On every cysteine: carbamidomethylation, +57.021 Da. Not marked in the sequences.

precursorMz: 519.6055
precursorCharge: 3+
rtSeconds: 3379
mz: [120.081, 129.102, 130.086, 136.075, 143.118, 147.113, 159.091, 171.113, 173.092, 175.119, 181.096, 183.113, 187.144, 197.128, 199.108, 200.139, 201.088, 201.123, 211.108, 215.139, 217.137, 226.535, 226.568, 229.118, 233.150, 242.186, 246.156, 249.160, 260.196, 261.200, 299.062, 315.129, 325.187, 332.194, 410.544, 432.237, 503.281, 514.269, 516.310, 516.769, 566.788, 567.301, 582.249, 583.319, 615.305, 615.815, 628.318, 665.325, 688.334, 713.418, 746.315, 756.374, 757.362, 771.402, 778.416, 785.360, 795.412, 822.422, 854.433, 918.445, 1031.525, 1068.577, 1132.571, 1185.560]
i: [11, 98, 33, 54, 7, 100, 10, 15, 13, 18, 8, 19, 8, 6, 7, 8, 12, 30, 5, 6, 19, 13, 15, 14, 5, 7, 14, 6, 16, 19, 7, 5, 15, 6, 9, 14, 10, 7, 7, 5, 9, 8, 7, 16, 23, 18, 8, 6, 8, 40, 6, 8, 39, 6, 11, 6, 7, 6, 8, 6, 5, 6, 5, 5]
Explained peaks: Imm-F at 120.08 | y1-H2O at 129.10 | y1-NH3 at 130.09 | Imm-Y at 136.08 | y1 at 147.11 | a2 at 201.12 | b2-H2O at 211.11 | b2 at 229.12 | y10+++ at 410.54 | y4 at 514.27 | y9++ at 566.79 | y6 at 771.40 | y7 at 918.45 | y8 at 1031.53 | y9-CH4SO at 1068.58 | y9 at 1132.57
ID: EVVPTLM[Oxidation]KEFGYK
Match confidence: very high
Elemental formula: C72H113N15O21S; Calculated monoisotopic mass: 1555.7956 Da; Precursor error: -0.6 ppm; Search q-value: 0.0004; From protein: Large ribosomal subunit protein uL5 (rplE, H9UD85); Residues: 15-27; Species: Fervidobacterium pennivorans; Neutral mass: 1555.795 Da; Residues the ladder does not order: E1-V2, K8-E9, F10-Y12

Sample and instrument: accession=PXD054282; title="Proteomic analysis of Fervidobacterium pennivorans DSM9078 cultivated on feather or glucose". This sample is of Fervidobacterium pennivorans DSM 9078 origin. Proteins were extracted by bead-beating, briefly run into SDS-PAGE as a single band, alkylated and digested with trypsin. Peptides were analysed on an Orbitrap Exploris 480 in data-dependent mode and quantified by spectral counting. Sample conditions: strain: DSM 9078; genome: CP003260. Protein digestion was performed with trypsin. For these measurements the instrument was Orbitrap Exploris 480.